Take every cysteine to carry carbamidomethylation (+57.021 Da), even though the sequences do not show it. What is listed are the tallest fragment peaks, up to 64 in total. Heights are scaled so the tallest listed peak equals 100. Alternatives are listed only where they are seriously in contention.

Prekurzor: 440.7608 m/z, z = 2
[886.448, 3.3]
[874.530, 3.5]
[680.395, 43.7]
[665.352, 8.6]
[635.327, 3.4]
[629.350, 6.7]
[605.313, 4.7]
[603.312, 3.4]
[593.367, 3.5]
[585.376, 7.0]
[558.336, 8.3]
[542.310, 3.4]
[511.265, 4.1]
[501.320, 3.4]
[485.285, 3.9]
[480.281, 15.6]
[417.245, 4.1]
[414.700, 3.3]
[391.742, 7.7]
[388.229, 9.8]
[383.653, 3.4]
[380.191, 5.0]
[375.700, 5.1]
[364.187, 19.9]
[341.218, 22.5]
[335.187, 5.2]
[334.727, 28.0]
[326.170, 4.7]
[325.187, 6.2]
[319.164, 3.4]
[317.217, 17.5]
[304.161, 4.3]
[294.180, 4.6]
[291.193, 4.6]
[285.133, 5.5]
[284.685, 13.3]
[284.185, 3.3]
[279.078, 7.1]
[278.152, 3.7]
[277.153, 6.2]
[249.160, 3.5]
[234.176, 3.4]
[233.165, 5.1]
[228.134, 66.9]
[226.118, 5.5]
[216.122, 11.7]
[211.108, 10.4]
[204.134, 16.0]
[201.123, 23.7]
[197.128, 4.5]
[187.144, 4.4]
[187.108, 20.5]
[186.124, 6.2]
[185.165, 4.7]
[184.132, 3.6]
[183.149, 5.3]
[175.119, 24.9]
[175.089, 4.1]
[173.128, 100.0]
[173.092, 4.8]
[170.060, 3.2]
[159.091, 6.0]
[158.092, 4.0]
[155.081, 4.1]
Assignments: 204.134 = y2 +GK, 317.217 = y3 +L, 480.281 = y4 +Y, 593.367 = y5 +L, 680.395 = y6 +S, 201.123 = b2 +SL, 186.124 = y2-H2O, 187.108 = y2-NH3, 173.128 = a2, 364.187 = internal-SLY
Top hit: SLSLYLGK, probability 0.95
Monoisotopic mass: 879.5066 Da
Share of listed intensity explained: 40%
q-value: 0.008

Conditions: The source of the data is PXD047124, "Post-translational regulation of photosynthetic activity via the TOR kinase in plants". Sample species: Nicotiana benthamiana. Recorded for this sample: material: leaf; treatment: vehicle (DMSO). The proteins had been digested by trypsin. Setup: Q Exactive, HCD.